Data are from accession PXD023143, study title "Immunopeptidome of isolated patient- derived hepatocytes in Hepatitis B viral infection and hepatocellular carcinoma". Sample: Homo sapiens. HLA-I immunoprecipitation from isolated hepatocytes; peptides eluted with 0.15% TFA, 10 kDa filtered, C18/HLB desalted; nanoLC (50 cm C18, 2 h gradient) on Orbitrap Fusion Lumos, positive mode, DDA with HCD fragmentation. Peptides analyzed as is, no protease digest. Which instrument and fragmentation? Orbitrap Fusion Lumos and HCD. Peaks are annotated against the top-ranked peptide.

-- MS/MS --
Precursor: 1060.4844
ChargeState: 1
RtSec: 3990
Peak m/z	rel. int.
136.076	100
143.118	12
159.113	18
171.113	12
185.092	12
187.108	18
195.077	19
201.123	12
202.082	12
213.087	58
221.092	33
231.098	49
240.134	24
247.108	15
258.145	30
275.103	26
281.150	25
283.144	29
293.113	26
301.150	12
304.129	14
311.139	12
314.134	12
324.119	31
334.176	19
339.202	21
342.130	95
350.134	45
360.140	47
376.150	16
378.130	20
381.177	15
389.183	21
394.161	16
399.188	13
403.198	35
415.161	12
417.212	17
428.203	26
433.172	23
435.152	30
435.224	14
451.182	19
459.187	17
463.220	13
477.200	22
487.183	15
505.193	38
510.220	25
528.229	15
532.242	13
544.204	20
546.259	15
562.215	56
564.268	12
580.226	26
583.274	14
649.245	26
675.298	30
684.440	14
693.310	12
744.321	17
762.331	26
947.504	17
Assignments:
136.076,Imm-Y
231.098,b2
240.134,internal GLS-H2O
258.145,internal GLS
281.150,y2
334.176,internal YGL
350.134,internal EYG
360.140,b3
376.150,internal TEY-H2O
394.161,internal TEY
451.182,internal TEYG
463.220,internal EYGL
505.193,b4-H2O
562.215,b5-H2O
580.226,b5
675.298,b6-H2O
693.310,b6
762.331,b7-H2O
Leading candidate: ETEYGLSVY
Match probability: 99%
Chemical formula: C48H69N9O18
Intensity explained: 38%
Cleavages seen: 5 of 8
Precursor neutral mass: 1059.477 Da